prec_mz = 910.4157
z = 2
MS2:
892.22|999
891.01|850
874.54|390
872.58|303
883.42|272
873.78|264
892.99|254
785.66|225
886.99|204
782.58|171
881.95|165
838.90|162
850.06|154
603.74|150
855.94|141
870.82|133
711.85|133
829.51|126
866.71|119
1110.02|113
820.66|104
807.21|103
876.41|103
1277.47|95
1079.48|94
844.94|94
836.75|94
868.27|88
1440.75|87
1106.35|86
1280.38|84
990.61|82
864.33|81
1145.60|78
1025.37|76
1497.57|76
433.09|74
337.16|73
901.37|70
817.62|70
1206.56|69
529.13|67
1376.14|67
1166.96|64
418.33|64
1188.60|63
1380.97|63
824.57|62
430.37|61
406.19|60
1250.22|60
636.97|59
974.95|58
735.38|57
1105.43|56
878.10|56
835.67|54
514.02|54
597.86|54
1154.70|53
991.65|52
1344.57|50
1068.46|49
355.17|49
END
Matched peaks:
* 418.33 = y4
* 990.61 = y9
* 1105.43 = y10 +D
* 1206.56 = y11 +T
* 603.74 = y11^2
* 1277.47 = y12 +A
* 1440.75 = y13 +Y
* 785.66 = y14^2 +E
* 1188.60 = y11-H2O
* 711.85 = y13-H2O^2
* 883.42 = b8-H2O
* 1497.57 = b13-H2O
* 991.65 = y9 isotope
Proposed sequence: YSEYATDAEKEDLSAK 0.90
Modifications: none | Molecular formula: C78H118N18O32 | Calculated monoisotopic mass: 1818.8160 Da | Mass error: +0.5 ppm | Intensity explained: 17% | Cleavages seen: 7 of 15 | Organism: Ceratopteris richardii | Neutral mass: 1818.817 Da | Order not fixed by the main ion series: Y1-S2, A8-D12, L13-K16

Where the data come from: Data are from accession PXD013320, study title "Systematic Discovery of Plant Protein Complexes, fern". Material from Ceratopteris richardii was analysed. Experimental condition: run type: fraction series; material: frond extract; extract: native extract, size exclusion chromatography. Peptides were produced with trypsin as the protease. What were the spectra measured on? Orbitrap Fusion. The fragment scans are low resolution (about ±0.5 m/z).